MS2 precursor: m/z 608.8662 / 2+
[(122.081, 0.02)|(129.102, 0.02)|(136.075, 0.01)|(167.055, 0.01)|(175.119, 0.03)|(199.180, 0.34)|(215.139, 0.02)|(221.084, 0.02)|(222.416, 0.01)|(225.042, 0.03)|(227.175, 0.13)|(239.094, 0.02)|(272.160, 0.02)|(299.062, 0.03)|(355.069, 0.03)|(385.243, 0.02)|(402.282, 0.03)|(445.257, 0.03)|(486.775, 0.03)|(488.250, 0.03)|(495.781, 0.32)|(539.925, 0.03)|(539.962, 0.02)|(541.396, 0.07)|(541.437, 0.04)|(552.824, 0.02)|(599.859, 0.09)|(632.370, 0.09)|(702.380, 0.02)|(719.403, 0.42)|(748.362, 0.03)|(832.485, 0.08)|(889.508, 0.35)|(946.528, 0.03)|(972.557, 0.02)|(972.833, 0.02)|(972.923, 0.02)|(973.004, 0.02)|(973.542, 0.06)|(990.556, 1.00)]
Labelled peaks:
mz,ion
175.119,y1
199.180,a2
215.139,int IT
227.175,b2
272.160,int ITG
385.243,b4
402.282,y3
445.257,y8^2+
486.775,y9-H2O^2+
495.781,y9^2+
599.859,precursor-H2O^2+
632.370,y5
702.380,y6-NH3
719.403,y6
832.485,y7
889.508,y8
990.556,y9
Ranking:
#1 LITGLSTEKVR [99%]
PTMs: none
Chemical formula: C53H97N15O17
Calculated mass: 1215.7187 Da
Matched intensity: 83%

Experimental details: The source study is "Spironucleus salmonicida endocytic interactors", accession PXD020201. Sample origin: Spironucleus salmonicida. Sample details: extract: native anti-HA co-immunoprecipitation eluate. Proteins were cut into peptides with trypsin. MS instrument: Orbitrap Fusion Lumos.